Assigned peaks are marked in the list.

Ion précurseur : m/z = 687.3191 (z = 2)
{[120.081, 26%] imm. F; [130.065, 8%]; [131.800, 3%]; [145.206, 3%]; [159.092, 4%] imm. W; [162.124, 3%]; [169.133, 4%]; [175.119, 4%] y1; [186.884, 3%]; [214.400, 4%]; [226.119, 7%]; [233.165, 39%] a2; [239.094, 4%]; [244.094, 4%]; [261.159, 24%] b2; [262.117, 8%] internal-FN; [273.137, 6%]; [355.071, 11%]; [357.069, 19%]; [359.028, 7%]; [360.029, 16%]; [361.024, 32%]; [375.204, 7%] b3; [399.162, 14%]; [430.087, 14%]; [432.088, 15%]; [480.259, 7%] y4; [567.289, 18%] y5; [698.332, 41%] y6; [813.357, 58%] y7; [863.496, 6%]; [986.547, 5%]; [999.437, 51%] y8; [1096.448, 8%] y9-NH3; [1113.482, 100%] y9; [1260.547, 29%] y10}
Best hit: IFNWDMSGTFR
Match confidence: 99%
PTMs: none | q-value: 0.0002

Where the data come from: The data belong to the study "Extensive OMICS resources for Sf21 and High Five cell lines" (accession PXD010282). The study covers Spodoptera frugiperda and Trichoplusia ni. Cleavage enzyme: trypsin. Fragment m/z values are singly charged equivalents where a charge could be assigned, and as recorded otherwise.